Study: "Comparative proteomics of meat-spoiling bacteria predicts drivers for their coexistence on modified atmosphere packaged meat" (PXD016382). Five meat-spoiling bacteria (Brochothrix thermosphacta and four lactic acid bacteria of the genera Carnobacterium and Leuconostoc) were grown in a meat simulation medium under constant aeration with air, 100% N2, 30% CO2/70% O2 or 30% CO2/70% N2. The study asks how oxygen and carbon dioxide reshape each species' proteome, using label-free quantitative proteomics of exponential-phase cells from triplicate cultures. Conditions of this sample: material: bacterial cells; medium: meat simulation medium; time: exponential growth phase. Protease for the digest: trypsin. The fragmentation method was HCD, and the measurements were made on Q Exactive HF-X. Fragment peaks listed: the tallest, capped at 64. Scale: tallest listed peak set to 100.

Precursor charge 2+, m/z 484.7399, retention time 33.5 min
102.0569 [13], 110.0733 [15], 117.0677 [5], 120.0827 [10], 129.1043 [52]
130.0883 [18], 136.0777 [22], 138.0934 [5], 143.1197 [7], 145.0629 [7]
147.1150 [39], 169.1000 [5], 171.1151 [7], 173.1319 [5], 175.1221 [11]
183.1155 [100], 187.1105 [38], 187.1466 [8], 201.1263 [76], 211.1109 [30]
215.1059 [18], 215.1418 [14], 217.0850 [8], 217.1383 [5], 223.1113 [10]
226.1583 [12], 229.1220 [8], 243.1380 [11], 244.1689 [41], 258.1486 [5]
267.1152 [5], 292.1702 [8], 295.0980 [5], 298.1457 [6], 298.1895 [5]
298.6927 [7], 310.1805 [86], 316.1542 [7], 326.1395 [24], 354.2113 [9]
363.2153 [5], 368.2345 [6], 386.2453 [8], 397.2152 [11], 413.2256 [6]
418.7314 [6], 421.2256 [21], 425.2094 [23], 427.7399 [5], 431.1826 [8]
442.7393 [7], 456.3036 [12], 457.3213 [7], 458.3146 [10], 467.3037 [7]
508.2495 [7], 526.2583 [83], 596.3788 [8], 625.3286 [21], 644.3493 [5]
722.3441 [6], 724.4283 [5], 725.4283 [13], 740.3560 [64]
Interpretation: EVDVTDYK
Est. probability: 99%
PTMs: none; Calculated monoisotopic mass: 967.4498 Da; Matched intensity: 59%; Bonds covered: 6 of 7; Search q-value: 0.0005; Neutral mass: 967.465 Da; Residues the ladder does not order: E1-V2
Annotation: 147.1150 (y1 +K); 310.1805 (y2 +Y); 425.2094 (y3 +D); 526.2583 (y4 +T); 625.3286 (y5 +V); 740.3560 (y6 +D); 229.1220 (b2 +EV); 129.1043 (y1-H2O); 130.0883 (y1-NH3); 292.1702 (y2-H2O); 508.2495 (y4-H2O); 722.3441 (y6-H2O); 211.1109 (b2-H2O); 326.1395 (b3-H2O); 102.0569 (a1); 201.1263 (a2); 316.1542 (a3); 187.1105 (VD-CO internal); 215.1059 (VD internal); 217.0850 (TD internal); 431.1826 (DVTD internal); 136.0777 (Y immonium)